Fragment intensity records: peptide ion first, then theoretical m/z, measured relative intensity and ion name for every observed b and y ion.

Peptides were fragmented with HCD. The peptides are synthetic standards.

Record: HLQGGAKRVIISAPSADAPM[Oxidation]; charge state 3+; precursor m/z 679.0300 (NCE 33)
166.053 14 y1+
251.150 17 b2+
263.106 100 y2+
334.143 5 y3+
379.209 2 b3+
530.822 2 b10++
587.364 3 b11++
630.880 2 b12++
666.399 13 b13++
704.292 1 y7+
714.925 1 b14++
758.441 3 b15++
793.960 3 b16++
851.473 25 b17++
886.992 20 b18++
1060.637 1 b10+
1173.721 1 b11+
1331.791 3 b13+

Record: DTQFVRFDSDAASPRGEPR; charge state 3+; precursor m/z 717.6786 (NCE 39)
175.119 31 y1+
217.082 5 b2+
272.172 100 y2+
345.140 9 b3+
356.198 3 y6++
399.714 1 y7++
435.233 1 y8++
458.236 7 y4+
470.752 26 y9++
492.209 6 b4+
528.265 1 y10++
571.781 9 y11++
591.277 1 b5+
629.295 2 y12++
702.829 4 y13++
747.378 3 b6+
847.400 2 b15++
894.447 3 b7+
940.432 7 b17++
1009.474 7 b8+
1096.506 4 b9+
1211.533 13 b10+
1282.570 2 b11+
1440.639 1 b13+

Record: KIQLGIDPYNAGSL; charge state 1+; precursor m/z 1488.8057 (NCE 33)
242.186 2 b2+
370.245 10 b3+
461.235 4 y5+
483.329 9 b4+
540.350 8 b5+
624.299 2 y6+
653.434 24 b6+
721.352 32 y7+
768.461 100 b7+
836.378 6 y8+
1006.484 2 y10+
1028.578 7 b9+
1142.620 4 b10+
1213.658 8 b11+
1247.627 1 y12+
1270.679 1 b12+
1357.711 2 b13+

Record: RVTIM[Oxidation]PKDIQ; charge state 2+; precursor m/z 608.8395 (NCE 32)
147.076 6 y1+
256.177 3 b2+
260.160 3 y2+
309.176 7 b5++
357.224 5 b3+
421.749 2 b7++
479.263 87 b8++
503.282 3 y4+
535.805 25 b9++
600.335 28 y5+
617.344 100 b5+
714.397 2 b6+
842.492 9 b7+
957.519 12 b8+

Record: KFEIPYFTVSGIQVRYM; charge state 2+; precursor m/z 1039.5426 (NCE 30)
276.171 18 b2+
405.213 29 b3+
469.223 7 y3+
518.297 100 b4+
568.291 4 y4+
696.350 11 y5+
778.413 4 b6+
780.898 14 y13++
837.440 11 y14++
866.455 14 y7+
883.485 4 b15++
925.482 7 b7+
953.487 29 y8+
965.017 7 b16++
1052.556 11 y9+
1125.598 7 b9+
1153.603 25 y10+
1300.672 14 y11+
1463.735 7 y12+
1560.788 46 y13+

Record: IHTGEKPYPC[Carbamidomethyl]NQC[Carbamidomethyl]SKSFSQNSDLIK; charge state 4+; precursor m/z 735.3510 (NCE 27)
147.113 12 y1+
251.150 71 b2+
260.197 6 y2+
352.198 10 b3+
373.281 6 y3+
463.740 4 b8++
538.262 2 b5+
666.357 2 b6+
671.644 21 y17+++
689.383 6 y6+
757.369 4 y13++
758.349 2 y19+++
801.047 4 y20+++
817.441 4 y7+
836.864 4 b14++
856.041 6 b22+++
863.069 13 y22+++
878.420 4 y15++
893.736 2 b23+++
896.751 100 y23+++
904.473 12 y8+
926.473 6 b8+
958.435 4 y16++
1006.962 21 y17++
1051.542 4 y9+
1137.020 15 y19++
1138.574 10 y10+
1283.558 2 b22++

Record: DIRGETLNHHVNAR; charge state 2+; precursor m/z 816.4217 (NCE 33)
175.119 8 y1+
246.156 2 y2+
360.199 3 y3+
385.219 5 b3+
442.241 1 b4+
459.267 3 y4+
531.284 1 y9++
571.283 3 b5+
587.292 4 b10++
596.326 5 y5+
624.316 2 y11++
636.826 3 b11++
672.331 2 b6+
693.847 5 b12++
702.366 6 y12++
733.385 4 y6+
758.908 100 y13++
785.415 1 b7+
847.428 2 y7+
899.458 2 b8+
960.512 2 y8+
1036.517 4 b9+
1061.560 4 y9+
1190.603 1 y10+
1247.624 6 y11+
1386.687 1 b12+

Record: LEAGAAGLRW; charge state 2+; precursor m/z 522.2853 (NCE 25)
205.097 3 y1+
243.134 58 b2+
314.171 11 b3+
361.198 4 y2+
371.193 3 b4+
401.222 4 y8++
420.240 2 b9++
442.230 6 b5+
465.743 2 y9++
474.282 2 y3+
513.267 8 b6+
531.304 20 y4+
602.341 25 y5+
673.378 10 y6+
730.399 31 y7+
801.437 100 y8+
839.473 3 b9+
930.479 12 y9+

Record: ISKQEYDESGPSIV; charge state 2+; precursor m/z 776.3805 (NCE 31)
118.086 19 y1+
201.123 39 b2+
231.170 100 y2+
329.218 31 b3+
415.255 89 y4+
457.277 52 b4+
472.277 52 y5+
559.309 30 y6+
586.320 74 b5+
617.783 26 b11++
661.299 72 b12++
688.351 17 y7+
749.383 59 b6+
803.378 28 y8+
864.410 63 b7+
993.452 74 b8+
1080.484 69 b9+
1137.506 94 b10+
1321.591 76 b12+